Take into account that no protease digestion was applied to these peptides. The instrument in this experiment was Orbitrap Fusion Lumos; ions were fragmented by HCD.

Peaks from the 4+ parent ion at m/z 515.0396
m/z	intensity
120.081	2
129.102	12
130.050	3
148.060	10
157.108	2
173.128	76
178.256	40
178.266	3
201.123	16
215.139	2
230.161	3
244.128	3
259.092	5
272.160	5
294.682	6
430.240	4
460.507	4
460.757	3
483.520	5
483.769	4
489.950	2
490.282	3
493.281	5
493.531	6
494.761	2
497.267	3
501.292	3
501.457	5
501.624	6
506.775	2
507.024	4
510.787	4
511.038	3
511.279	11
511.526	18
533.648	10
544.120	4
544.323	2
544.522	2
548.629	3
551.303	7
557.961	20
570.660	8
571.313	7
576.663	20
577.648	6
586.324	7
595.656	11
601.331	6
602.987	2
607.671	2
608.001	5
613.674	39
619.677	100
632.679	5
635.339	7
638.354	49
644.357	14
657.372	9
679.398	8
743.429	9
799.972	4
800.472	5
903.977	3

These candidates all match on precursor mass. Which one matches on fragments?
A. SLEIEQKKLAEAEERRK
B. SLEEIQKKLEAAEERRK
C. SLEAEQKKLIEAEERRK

The answer is SLEEIQKKLEAAEERRK, option B. Per candidate, the matched b and y ions number 10 for A, 13 for B and 6 for C.

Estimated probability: 99%
Annotated peaks: 230.161 y3^2 +RRK; 294.682 y4^2 +E; 430.240 y7^2 +AAE; 494.761 y8^2 +E; 551.303 y9^2 +L; 679.398 y11^2 +KK; 743.429 y12^2 +Q; 799.972 y13^2 +I; 533.648 y13^3; 576.663 y14^3 +E; 619.677 y15^3 +E; 657.372 y16^3 +L; 493.281 y16^4; 201.123 b2 +SL; 129.102 y1-H2O; 173.128 a2; 510.787 prec-NH3^4; 259.092 internal EE; 493.531 y16^4 M+1; 511.038 prec-NH3^4 M+1; 800.472 y13^2 M+1